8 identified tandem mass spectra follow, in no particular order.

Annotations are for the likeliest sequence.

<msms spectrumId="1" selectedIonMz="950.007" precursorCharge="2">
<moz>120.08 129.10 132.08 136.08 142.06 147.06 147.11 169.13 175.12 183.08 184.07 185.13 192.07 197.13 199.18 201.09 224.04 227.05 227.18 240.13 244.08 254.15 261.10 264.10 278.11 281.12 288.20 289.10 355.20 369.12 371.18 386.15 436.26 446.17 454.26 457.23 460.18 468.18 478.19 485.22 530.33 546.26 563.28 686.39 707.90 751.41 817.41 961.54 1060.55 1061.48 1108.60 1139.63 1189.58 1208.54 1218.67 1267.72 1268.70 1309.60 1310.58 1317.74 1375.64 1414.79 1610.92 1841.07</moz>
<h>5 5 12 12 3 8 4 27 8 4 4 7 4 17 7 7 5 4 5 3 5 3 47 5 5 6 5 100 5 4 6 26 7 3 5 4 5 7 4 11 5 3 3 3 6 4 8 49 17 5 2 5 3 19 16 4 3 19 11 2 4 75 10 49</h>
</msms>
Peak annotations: y(1)-H2O = 129.10, immonium Y = 136.08, y(1) = 147.11, PV-CO internal = 169.13, AL internal = 185.13, PV internal = 197.13, PVG internal = 254.15, a(2) = 261.10, b(2) = 289.10, PVGT internal = 355.20, b(3)-NH3 = 369.12, C[+71.0371]PV internal = 371.18, b(3) = 386.15, PVGTV internal = 454.26, a(4) = 457.23, b(4) = 485.22, PIYQAL internal = 686.39, y(13)++ = 707.90, y(6) = 751.41, y(8) = 961.54, y(11) = 1218.67, y(12) = 1317.74, y(13) = 1414.79, y(15) = 1610.92
Candidate sequences:
- NC[+71.0371]PVPVGTVPIYQALEK - 90%
Precursor neutral mass: 1897.999 Da

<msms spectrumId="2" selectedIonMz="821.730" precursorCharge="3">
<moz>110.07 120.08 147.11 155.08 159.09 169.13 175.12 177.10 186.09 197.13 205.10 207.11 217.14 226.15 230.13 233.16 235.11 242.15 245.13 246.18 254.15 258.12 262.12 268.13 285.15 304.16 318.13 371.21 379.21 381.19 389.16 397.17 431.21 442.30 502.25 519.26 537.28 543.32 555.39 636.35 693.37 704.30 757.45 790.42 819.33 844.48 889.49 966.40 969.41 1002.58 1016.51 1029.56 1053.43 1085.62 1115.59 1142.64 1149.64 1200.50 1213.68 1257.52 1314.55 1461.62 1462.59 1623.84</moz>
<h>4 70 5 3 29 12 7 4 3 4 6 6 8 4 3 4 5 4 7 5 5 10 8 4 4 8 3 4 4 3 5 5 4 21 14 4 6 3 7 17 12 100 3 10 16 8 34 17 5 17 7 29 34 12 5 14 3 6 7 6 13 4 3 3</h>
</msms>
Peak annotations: immonium H = 110.07, immonium F = 120.08, GP internal = 155.08, PV-CO internal = 169.13, y(1) = 175.12, FG-CO internal = 177.10, PV internal = 197.13, FG internal = 205.10, FS-CO internal = 207.11, FS internal = 235.11, b(2) = 242.15, VGP internal = 254.15, FGG internal = 262.12, y(2) = 304.16, b(3) = 379.21, b(5)-H2O = 519.26, b(5) = 537.28, b(6) = 636.35, b(7) = 693.37, y(5) = 704.30, b(8) = 790.42, y(6) = 819.33, b(9) = 889.49, y(7) = 966.40, b(10) = 1002.58, y(8) = 1053.43, b(11) = 1149.64, y(9) = 1200.50, y(10) = 1257.52, y(11) = 1314.55, y(12) = 1461.62
Candidate sequences:
- LQHSAVGPVLFGGFSFDPC[+71.0371]EER - 90%
Precursor neutral mass: 2462.168 Da

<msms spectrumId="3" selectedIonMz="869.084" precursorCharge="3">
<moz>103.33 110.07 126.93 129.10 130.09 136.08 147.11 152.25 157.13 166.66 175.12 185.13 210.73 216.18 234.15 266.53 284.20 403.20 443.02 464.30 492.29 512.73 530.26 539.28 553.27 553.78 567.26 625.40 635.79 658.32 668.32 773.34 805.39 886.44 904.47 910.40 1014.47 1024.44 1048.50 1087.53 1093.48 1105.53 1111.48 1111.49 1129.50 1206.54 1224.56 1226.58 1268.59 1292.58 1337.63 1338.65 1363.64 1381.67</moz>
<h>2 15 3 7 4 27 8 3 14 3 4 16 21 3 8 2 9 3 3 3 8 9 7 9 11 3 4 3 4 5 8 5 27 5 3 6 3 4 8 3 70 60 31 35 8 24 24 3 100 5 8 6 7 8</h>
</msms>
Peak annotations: immonium H = 110.07, y(1)-H2O = 129.10, y(1)-NH3 = 130.09, immonium Y = 136.08, y(1) = 147.11, a(2) = 157.13, b(2) = 185.13, y(2) = 234.15, b(3) = 284.20, y(7)++ = 403.20, a(5) = 464.30, b(5) = 492.29, b(9)++ = 512.73, y(5) = 539.28, y(11)++ = 553.27, y(6) = 668.32, y(7) = 805.39, y(8)-H2O = 886.44, b(8) = 910.40, b(9) = 1024.44, y(10) = 1048.50, y(11)-H2O = 1087.53, b(10)-H2O = 1093.48, y(11) = 1105.53, b(10) = 1111.48, b(11)-H2O = 1206.54, b(11) = 1224.56, y(12) = 1268.59, b(12) = 1337.63, y(13) = 1381.67
Candidate sequences:
- AIVAHC[+71.0371]EDNSLIYGGSVHEGTFSK - 90%
Precursor neutral mass: 2604.230 Da

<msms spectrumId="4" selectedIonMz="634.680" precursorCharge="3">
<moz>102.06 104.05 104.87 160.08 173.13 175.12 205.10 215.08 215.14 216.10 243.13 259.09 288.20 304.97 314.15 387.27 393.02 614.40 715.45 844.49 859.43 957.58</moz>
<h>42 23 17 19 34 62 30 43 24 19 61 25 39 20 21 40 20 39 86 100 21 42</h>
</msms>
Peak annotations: immonium E = 102.06, immonium M = 104.05, y(1) = 175.12, a(2) = 205.10, b(2)-H2O = 215.08, LE-CO internal = 215.14, TN internal = 216.10, LE internal = 243.13, EE internal = 259.09, y(2) = 288.20, b(3)-H2O = 314.15, y(3) = 387.27, y(5) = 614.40, y(6) = 715.45, y(7) = 844.49, y(8) = 957.58
Candidate sequences:
- MTVLEEELLETNLVIR - 90%
Matched intensity: 84%; Precursor neutral mass: 1901.018 Da

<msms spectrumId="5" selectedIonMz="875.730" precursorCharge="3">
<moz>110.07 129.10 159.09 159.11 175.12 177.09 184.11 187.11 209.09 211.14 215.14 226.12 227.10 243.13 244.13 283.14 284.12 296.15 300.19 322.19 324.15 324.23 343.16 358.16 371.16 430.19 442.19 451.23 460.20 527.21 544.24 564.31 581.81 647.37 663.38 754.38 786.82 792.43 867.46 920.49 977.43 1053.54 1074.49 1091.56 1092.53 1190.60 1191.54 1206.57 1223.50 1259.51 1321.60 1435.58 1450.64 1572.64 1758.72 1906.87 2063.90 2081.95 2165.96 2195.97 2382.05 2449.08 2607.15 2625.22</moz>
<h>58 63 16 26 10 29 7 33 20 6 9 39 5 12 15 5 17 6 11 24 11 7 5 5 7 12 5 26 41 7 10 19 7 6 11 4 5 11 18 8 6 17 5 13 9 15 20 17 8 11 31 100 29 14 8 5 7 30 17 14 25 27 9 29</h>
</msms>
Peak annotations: immonium H = 110.07, immonium W = 159.09, y(2) = 177.09, PL internal = 211.14, b(2)-H2O = 226.12, b(2)-NH3 = 227.10, b(2) = 244.13, b(3)-H2O = 283.14, b(3)-NH3 = 284.12, WH-CO internal = 296.15, WH internal = 324.15, PLI internal = 324.23, PGES internal = 371.16, b(4) = 430.19, y(5)-H2O = 442.19, y(5) = 460.20, b(5)-NH3 = 527.21, b(5) = 544.24, PLIWH internal = 647.37, b(7) = 754.38, y(14)++ = 786.82, b(8) = 867.46, y(9) = 977.43, b(9) = 1053.54, b(18)-H2O++ = 1074.49, b(10) = 1190.60, y(21)++ = 1191.54, y(11) = 1223.50, y(13) = 1435.58, y(14) = 1572.64, y(15) = 1758.72, y(18)-H2O = 2063.90, y(18) = 2081.95, b(18) = 2165.96, y(19) = 2195.97, y(21) = 2382.05, b(21) = 2449.08
Candidate sequences:
- DKGENPLIWHPDMDREMTPGESA - 99%
Matched intensity: 58%; Precursor neutral mass: 2624.168 Da

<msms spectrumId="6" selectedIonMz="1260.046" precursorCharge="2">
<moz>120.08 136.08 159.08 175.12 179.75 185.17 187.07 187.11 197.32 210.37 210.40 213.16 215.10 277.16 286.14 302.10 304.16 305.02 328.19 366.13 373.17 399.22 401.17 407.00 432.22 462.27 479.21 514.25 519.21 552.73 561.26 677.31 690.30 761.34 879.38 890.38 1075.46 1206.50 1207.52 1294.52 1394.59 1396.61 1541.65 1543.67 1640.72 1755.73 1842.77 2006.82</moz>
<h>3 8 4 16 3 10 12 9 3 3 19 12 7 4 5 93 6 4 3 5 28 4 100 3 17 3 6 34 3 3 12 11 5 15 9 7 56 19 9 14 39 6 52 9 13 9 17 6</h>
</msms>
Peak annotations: immonium F = 120.08, immonium Y = 136.08, a(2) = 159.08, y(1) = 175.12, VI-CO internal = 185.17, b(2) = 187.07, DV-CO internal = 187.11, VI internal = 213.16, DV internal = 215.10, IY internal = 277.16, b(3) = 302.10, y(2) = 304.16, DVI internal = 328.19, YSD internal = 366.13, a(4) = 373.17, ADVI internal = 399.22, b(4) = 401.17, y(3) = 432.22, IYSD internal = 479.21, b(5) = 514.25, y(4) = 561.26, b(6) = 677.31, y(5) = 690.30, y(6) = 761.34, b(8) = 879.38, y(7) = 890.38, y(9) = 1075.46, y(10) = 1206.50, y(12) = 1394.59, y(13) = 1541.65, y(14) = 1640.72, y(15) = 1755.73, y(16) = 1842.77
Candidate sequences:
- DADVIYSDVFTSMGQEAEEQER - 99%
Matched intensity: 87%; Precursor neutral mass: 2518.077 Da

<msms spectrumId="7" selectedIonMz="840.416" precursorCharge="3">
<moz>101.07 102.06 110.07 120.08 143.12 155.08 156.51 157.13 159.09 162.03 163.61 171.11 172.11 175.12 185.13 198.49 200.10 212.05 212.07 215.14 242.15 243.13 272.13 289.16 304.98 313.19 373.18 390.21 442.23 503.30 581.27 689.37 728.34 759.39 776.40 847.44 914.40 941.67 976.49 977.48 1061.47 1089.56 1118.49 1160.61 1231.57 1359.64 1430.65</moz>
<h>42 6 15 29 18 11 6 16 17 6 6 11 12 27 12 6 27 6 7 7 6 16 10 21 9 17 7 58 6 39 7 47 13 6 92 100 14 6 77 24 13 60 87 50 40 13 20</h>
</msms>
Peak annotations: immonium Q = 101.07, immonium E = 102.06, immonium H = 110.07, immonium F = 120.08, GI-CO internal = 143.12, AL-CO internal = 157.13, immonium W = 159.09, GI internal = 171.11, QA-CO internal = 172.11, y(1) = 175.12, AL internal = 185.13, QA internal = 200.10, IT internal = 215.14, IQ internal = 242.15, LE internal = 243.13, y(2)-NH3 = 272.13, y(2) = 289.16, IQA internal = 313.19, y(3)-NH3 = 373.18, y(3) = 390.21, QALE internal = 442.23, y(4) = 503.30, b(6) = 581.27, y(5) = 689.37, b(7) = 728.34, y(6) = 776.40, y(7) = 847.44, b(9) = 914.40, y(8) = 976.49, b(10) = 1061.47, y(9) = 1089.56, b(11) = 1118.49, y(10) = 1160.61, b(12) = 1231.57, b(13) = 1359.64, b(14) = 1430.65
Candidate sequences:
- GGTEVHFGEFGIQALEASWITNR - 99%
Matched intensity: 92%; Precursor neutral mass: 2518.226 Da

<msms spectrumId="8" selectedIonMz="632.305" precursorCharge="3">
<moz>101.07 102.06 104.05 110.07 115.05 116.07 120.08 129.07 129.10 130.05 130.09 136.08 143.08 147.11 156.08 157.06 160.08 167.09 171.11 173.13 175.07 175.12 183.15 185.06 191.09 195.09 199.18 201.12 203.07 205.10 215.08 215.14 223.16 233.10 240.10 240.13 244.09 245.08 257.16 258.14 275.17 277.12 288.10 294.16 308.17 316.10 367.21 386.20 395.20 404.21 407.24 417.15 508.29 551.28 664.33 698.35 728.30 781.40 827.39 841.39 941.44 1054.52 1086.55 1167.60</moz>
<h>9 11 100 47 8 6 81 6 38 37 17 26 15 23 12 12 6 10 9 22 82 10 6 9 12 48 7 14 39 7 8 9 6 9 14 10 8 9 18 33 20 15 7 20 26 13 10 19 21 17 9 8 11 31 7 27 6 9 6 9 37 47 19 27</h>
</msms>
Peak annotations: immonium Q = 101.07, immonium E = 102.06, immonium M = 104.05, immonium H = 110.07, immonium F = 120.08, y(1)-H2O = 129.10, y(1)-NH3 = 130.09, y(1) = 147.11, GH-CO internal = 167.09, TV-CO internal = 173.13, a(2) = 175.07, b(2)-H2O = 185.06, GH internal = 195.09, TV internal = 201.12, b(2) = 203.07, MT-CO internal = 205.10, MT-H2O internal = 215.08, MT internal = 233.10, NE internal = 244.09, y(2)-H2O = 257.16, y(2)-NH3 = 258.14, y(2) = 275.17, EF internal = 277.12, VGH internal = 294.16, GHI internal = 308.17, b(3)-H2O = 316.10, y(3)-H2O = 386.20, TVGH internal = 395.20, y(3) = 404.21, VGHI internal = 407.24, b(4)-H2O = 417.15, y(4) = 551.28, y(5) = 698.35, b(7) = 728.30, y(13)++ = 781.40, y(6) = 827.39, b(8) = 841.39, y(7) = 941.44, y(8) = 1054.52, y(9) = 1167.60
Candidate sequences:
- DSMTVGHIINEFFEQK - 99%
Matched intensity: 79%; Precursor neutral mass: 1893.893 Da

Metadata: Organism: Bacillus subtilis subsp. subtilis str. 168. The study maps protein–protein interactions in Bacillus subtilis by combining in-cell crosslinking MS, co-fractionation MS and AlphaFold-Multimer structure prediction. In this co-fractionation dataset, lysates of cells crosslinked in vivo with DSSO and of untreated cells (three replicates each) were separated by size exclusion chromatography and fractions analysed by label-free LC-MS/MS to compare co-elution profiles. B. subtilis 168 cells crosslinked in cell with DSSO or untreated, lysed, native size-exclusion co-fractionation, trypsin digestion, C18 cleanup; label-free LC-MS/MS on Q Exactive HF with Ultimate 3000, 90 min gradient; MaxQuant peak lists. Peptides were produced with trypsin as the protease.